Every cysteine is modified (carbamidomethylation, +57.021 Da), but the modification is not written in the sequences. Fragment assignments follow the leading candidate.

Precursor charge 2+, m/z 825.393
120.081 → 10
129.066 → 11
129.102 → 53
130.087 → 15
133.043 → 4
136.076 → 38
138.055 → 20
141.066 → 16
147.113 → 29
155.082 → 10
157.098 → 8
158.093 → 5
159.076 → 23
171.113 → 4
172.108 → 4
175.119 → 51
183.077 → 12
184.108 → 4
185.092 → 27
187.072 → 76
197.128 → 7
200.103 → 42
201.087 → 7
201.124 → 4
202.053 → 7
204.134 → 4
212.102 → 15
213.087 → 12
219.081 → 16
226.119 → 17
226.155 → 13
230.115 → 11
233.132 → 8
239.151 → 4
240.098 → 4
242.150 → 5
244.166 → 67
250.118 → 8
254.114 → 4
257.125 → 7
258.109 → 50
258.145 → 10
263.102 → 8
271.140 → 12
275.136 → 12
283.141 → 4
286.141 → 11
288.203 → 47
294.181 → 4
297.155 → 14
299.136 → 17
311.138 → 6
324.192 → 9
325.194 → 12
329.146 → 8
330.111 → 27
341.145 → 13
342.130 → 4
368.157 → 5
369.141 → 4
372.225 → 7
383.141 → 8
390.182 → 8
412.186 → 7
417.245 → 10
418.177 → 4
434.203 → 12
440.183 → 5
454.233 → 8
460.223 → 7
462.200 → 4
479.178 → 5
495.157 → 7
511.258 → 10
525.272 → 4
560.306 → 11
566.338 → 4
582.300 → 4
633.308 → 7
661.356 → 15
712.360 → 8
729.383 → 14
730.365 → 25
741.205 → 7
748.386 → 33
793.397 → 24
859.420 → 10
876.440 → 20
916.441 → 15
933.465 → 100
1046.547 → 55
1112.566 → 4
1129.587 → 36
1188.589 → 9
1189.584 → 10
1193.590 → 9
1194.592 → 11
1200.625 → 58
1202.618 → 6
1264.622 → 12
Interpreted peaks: 175.119 y1 +R; 288.203 y2 +L; 417.245 y3 +E; 560.306 y4 +E(me); 661.356 y5 +T; 748.386 y6 +S; 876.440 y7 +Q; 933.465 y8 +G; 1046.547 y9 +L; 1193.590 y10 +M(ox); 1264.622 y11 +A; 187.072 b2 +GE; 258.109 b3 +A; 158.093 y1-NH3; 859.420 y7-NH3; 916.441 y8-NH3; 1129.587 y10-CH4SO; 1200.625 y11-CH4SO; 240.098 b3-H2O; 368.157 b4-H2O; 369.141 b4-NH3; 440.183 b5-NH3; 159.076 a2; 230.115 a3; 793.397 p-CH4SO^2; 271.140 int. AQA; 329.146 int. EAQ; 418.177 int. AQAM(ox); 460.223 int. QAM(ox)L; 1194.592 y10 iso1
Plausible peptides:
* GEAQAM(ox)LGQSTE(me)ELR, highly likely, 85%
* another sequence or form, less likely, 15%
Modified residues: oxidation on M6 and methylation on E12
Monoisotopic mass: 1648.7726 Da
Precursor neutral mass: 1648.771 Da
Stretches of unproven order: G1-E2

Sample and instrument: Digest: trypsin. Tandem mass spectra were obtained on Q Exactive by means of HCD fragmentation.